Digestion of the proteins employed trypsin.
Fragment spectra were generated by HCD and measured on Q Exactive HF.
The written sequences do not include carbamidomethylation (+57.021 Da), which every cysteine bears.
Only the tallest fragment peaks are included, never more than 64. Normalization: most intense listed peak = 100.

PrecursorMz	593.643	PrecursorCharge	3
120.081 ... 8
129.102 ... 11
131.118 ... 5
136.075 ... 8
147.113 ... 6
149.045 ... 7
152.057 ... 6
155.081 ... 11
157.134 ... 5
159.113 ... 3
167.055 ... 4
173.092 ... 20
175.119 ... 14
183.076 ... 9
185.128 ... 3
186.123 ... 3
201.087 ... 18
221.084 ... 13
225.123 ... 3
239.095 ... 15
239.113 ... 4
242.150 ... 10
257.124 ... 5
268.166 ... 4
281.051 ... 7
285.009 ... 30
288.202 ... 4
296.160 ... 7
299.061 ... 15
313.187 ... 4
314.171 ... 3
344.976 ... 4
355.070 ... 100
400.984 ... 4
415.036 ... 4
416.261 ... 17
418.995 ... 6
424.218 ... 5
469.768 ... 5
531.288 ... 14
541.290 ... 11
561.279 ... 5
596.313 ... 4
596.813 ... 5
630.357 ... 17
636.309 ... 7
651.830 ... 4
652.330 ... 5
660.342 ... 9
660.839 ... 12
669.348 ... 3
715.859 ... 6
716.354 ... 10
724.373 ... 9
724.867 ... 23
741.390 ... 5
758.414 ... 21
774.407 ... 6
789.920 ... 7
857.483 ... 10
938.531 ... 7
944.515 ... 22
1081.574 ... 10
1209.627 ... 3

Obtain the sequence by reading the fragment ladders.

Charge 3+ and m/z 593.643 put the neutral mass of the precursor at 1777.907 Da.

y ladder, read from the C-terminal end, beginning with water plus a proton (19.018):
y1 175.119: +156.101 = R
y2 288.202: +113.083 = L/I
y3 416.261: +128.059 = Q
y4 531.288: +115.027 = D
y5 630.357: +99.069 = V
y6 758.414: +128.057 = Q
y7 857.483: +99.069 = V
y8 944.515: +87.032 = S
y9 1081.574: +137.059 = H
y10 1209.627: +128.053 = Q
Last y ion to whole peptide (MH+): 569.29 = an open gap

From the N-terminus, the b series, with one proton (1.007) as its origin:
b2 201.087: +200.080 = a gap (could be A + E, in either order)
b3 314.171: +113.084 = L/I

b 314.171 plus y 1209.627 differs from the neutral mass plus two protons by 256.12 = perhaps Q + Q

Sequence with mass gaps: {200.080}L{256.12}QHSVQVDQLR. Mass does not tell L from I, so L stands for either.

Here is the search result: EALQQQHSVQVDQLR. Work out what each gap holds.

The gap of 200.080 is EA, calculated 200.080.
The gap of 256.12 is QQ, calculated 256.117.
Its calculated mass is 1777.907 Da, and the precursor gives 1777.907.

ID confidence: firm
Peaks accounted for: 157.134 is int(AL-CO); 173.092 is a_2; 175.119 is y_1; 183.076 is b_2-H2O; 185.128 is int(AL); 201.087 is b_2; 242.150 is int(LQ); 257.124 is int(QQ); 288.202 is y_2; 296.160 is b_3-H2O; 313.187 is int(ALQ); 314.171 is b_3; 416.261 is y_3; 424.218 is b_4-H2O; 531.288 is y_4; 541.290 is y_9 2+; 596.313 is y_10-H2O 2+; 596.813 is y_10-H2O 2+ M+1; 630.357 is y_5; 660.342 is y_11-H2O 2+; 660.839 is y_11-NH3 2+; 669.348 is y_11 2+; 724.373 is y_12-H2O 2+; 724.867 is y_12-NH3 2+; 741.390 is y_6-NH3; 758.414 is y_6; 789.920 is y_13 2+; 857.483 is y_7; 944.515 is y_8; 1081.574 is y_9; 1209.627 is y_10